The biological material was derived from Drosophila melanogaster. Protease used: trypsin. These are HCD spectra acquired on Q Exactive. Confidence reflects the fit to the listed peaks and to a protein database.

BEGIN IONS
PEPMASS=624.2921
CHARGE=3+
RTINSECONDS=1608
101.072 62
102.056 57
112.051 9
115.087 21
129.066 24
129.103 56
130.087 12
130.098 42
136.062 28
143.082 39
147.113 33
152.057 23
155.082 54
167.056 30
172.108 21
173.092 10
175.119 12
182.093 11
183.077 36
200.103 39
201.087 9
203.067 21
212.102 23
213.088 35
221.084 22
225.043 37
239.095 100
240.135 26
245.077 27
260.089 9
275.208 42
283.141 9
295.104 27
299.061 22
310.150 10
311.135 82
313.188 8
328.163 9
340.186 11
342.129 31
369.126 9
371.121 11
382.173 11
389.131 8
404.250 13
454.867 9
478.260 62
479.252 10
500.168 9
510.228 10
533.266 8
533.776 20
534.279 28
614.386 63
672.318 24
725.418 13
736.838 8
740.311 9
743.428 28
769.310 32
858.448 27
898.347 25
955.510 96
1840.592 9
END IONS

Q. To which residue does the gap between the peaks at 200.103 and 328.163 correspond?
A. A difference of 128.060 is observed; it matches glutamine (Q), residue mass 128.059.

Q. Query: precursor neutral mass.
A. 1869.854 Da. Working: subtract the proton mass 1.00728 from the m/z, then multiply by 3.

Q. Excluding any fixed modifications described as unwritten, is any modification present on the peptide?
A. The answer is no.

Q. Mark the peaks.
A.
mz,ion
147.113,y1 +K
275.208,y2 +K
404.250,y3 +E
614.386,y5 +PI
743.428,y6 +E
858.448,y7 +D
955.510,y8 +P
478.260,y8++
672.318,y12++
736.838,y13++ +E
200.103,b2 +QA
328.163,b3 +Q
129.103,y1-H2O
130.087,y1-NH3
725.418,y6-H2O
533.776,y9-H2O++
182.093,b2-H2O
183.077,b2-NH3
310.150,b3-H2O
311.135,b3-NH3
382.173,b4-NH3
510.228,b5-H2O
769.310,b8-H2O
898.347,b9-H2O
101.072,a1
172.108,a2
173.092,int(AE-CO)
201.087,int(AE)
203.067,int(SD)
213.088,int(PD)
245.077,int(DE)
260.089,int(GSD)
340.186,int(EPI)
342.129,int(DEP)
389.131,int(EGSD)
102.056,immonium E

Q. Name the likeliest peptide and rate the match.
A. QAQAEGSDEPDEPIEKK
Assignment confidence: 99%